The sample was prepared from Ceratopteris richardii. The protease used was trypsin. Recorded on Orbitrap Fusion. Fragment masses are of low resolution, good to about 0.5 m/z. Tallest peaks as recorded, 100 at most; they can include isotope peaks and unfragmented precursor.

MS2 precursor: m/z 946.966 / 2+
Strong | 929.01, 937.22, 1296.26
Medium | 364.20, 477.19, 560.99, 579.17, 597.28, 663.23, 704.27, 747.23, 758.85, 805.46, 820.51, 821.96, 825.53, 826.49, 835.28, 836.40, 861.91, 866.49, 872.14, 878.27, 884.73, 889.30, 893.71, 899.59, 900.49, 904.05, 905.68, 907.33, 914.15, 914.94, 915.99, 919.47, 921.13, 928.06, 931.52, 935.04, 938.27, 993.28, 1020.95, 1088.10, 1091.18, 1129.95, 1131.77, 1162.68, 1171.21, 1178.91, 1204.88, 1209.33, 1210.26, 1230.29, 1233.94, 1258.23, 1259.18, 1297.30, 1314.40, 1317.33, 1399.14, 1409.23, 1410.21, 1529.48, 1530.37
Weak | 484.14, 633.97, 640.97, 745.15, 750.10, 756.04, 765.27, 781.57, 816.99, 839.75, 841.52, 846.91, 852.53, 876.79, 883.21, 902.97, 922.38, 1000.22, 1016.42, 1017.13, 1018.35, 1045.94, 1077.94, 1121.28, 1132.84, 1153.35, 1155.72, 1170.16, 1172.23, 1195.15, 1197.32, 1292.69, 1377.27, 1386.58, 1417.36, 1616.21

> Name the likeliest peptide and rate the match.
1. ELQLLSDTDQSSVIGC[+57.0215]K (confidence 99%)

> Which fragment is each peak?
y3 at 364.20, y4 at 477.19, b4 at 484.14, b5-H2O at 579.17, b5 at 597.28, y6 at 663.23, y7 at 750.10, y8 at 878.27, b8-NH3 at 883.21, b8 at 900.49, y9 at 993.28, y11 at 1209.33, y11 13C at 1210.26, b11 at 1230.29, y12 at 1296.26, y12 13C at 1297.30, b12 at 1317.33, b14 at 1529.48

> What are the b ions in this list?
b4, b5, b8, b11, b12 and b14.

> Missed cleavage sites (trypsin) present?
No.

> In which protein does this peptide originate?
Thaumatin-like protein (KP509_31G046600, A0A8T2QZH4), residues 196 to 212.